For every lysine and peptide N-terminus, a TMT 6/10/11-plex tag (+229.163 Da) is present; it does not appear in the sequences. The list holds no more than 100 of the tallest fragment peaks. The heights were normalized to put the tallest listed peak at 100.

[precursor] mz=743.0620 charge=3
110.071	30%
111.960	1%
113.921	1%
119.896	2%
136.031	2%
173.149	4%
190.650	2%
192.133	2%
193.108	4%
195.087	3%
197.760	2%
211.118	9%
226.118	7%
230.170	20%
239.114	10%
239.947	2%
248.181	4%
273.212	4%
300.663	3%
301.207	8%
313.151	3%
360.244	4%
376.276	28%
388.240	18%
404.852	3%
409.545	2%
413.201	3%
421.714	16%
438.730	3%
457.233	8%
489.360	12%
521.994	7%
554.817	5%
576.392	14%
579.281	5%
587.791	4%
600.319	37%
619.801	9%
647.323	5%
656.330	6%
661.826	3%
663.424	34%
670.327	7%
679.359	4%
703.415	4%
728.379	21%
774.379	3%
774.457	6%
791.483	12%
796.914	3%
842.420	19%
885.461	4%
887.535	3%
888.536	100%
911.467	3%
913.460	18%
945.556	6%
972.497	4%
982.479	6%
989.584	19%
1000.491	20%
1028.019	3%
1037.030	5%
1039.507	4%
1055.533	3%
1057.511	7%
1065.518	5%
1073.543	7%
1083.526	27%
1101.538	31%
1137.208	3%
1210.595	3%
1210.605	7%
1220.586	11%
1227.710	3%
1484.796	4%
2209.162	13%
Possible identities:
  ASPDQNASTHTPQSSLK (99%)
Modified residues: only the fixed ones
Chemical formula: C88[13C]8H157N25[15N]2O33
Mass error: -0.2 ppm
Matched intensity: 76%
Bond coverage: 15 of 16
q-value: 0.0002
Protein's organism: Canis lupus
Order not fixed by the main ion series: P3-D4
Labelled peaks:
  110.07 immonium H
  211.12 internal TH-CO
  226.12 internal PQ
  230.17 intact tag
  239.11 internal TH
  273.21 a1
  301.21 b1
  313.15 internal PQS
  360.24 a2
  376.28 y1
  388.24 b2
  489.36 y2
  554.82 y8-H2O 2+
  576.39 y3
  600.32 b4
  619.80 b10 2+
  663.42 y4
  670.33 b11 2+
  728.38 b5
  774.46 y5-NH3
  791.48 y5
  842.42 b6
  885.46 a7
  888.54 y6
  911.47 y15-H2O 2+
  913.46 b7
  972.50 a8
  982.48 b8-H2O
  989.58 y7
  1000.49 b8
  1073.54 a9
  1083.53 b9-H2O
  1101.54 b9
  1220.59 b10-H2O

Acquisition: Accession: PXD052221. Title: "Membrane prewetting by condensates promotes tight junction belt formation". The sample analysed here came from Canis lupus familiaris. APEX2 biotin-phenol labelling, SP3 digestion with trypsin, TMT10plex labelling, high-pH fractionation into 6 fractions, nanoLC on Orbitrap Fusion Lumos, data-dependent acquisition. Conditions of this sample: strain: MDCK-II. Digest: trypsin. What were the spectra measured on? Orbitrap Fusion Lumos.